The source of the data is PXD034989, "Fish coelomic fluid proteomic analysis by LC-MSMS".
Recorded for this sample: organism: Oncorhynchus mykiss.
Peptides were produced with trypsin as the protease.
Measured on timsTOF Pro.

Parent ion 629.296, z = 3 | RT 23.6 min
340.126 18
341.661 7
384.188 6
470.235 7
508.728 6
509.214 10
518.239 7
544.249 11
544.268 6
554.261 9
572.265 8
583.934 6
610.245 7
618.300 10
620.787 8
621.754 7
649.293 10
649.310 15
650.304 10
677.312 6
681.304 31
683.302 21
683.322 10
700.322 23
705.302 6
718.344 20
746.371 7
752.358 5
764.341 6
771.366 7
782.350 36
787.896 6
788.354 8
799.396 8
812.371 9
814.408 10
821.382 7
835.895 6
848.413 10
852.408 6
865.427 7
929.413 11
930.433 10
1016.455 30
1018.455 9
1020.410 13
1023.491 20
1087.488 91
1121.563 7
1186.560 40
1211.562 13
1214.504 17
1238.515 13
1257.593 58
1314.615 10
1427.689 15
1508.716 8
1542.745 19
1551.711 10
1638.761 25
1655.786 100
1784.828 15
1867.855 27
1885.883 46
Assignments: {"470.235": "int(NNLQ)", "508.728": "y8^2+", "518.239": "y4", "544.249": "y9^2+", "554.261": "b5-H2O", "572.265": "b5", "649.293": "y11-NH3^2+", "681.304": "y5", "683.302": "b6-NH3", "700.322": "b6", "764.341": "y6-H2O", "771.366": "y13^2+", "782.350": "y6", "788.354": "b14-NH3^2+", "799.396": "b7", "929.413": "y7", "1016.455": "y8", "1023.491": "y9-CH4SO", "1087.488": "y9", "1186.560": "y10", "1314.615": "y11", "1427.689": "y12", "1638.761": "y14-NH3", "1655.786": "y14", "1784.828": "y15", "1885.883": "precursor"}
ID: TENNLQVASFTYSHM(+15.99)K [99%]
Modifications: oxidation on M15 | Formula: C81H124N22O28S | Monoisotopic mass: 1884.8676 Da | Explained intensity: 59% | Cleavages seen: 12 of 15 | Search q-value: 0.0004 | Measured neutral mass: 1884.866 Da